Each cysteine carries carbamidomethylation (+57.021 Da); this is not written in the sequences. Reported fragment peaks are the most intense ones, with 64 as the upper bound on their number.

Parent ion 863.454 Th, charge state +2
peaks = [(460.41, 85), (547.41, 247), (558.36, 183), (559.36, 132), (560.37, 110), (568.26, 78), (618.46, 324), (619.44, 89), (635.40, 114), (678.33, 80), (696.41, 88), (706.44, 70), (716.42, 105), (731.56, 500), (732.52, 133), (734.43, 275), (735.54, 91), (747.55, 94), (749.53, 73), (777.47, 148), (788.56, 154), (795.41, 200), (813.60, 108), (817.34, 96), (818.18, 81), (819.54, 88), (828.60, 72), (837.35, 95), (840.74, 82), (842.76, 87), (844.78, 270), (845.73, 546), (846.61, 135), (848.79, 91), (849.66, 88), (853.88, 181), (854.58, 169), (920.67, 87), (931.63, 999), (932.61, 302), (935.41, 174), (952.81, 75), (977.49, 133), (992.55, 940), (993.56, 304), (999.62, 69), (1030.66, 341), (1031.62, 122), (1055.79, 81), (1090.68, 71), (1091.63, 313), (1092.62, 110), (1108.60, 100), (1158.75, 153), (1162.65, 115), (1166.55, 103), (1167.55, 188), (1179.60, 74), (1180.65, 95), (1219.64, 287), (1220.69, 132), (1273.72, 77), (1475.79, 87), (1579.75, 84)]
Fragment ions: y4 (460.41); y5 +S (547.41); y6 +A (618.46); y7 +L (731.56); y9 +SI (931.63); y10 +V (1030.66); y11 +Q (1158.75); y12 +D (1273.72); b5 (568.26); b6 +Q (696.41); b7 +V (795.41); b10 +SIL (1108.60); b11 +A (1179.60); b15 (1579.75); b6-H2O (678.33); b9-H2O (977.49); b10-H2O (1090.68); b10-NH3 (1091.63); b11-NH3 (1162.65); y14 or b14-NH3 (1475.79); precursor-H2O++ (854.58); y6 iso1 (619.44); y7 iso1 (732.52); y9 iso1 (932.61); y10 iso1 (1031.62); b10-NH3 iso1 (1092.62)
Interpretation: YSSDDQVSILASLLSK
Confidence: high, 90%
Mods: none | Formula: C75H124N18O28 | Theoretical neutral mass: 1724.8832 Da | Cleavages seen: 9 of 15 | Residues whose order the peaks leave open: Y1-D4, S8-I9, L13-S15

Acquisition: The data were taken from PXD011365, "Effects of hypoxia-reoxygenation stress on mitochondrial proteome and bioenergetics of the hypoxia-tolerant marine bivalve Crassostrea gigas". The sample derives from Magallana gigas. The protease used was trypsin. MS2 resolution: low (0.5 m/z tolerance).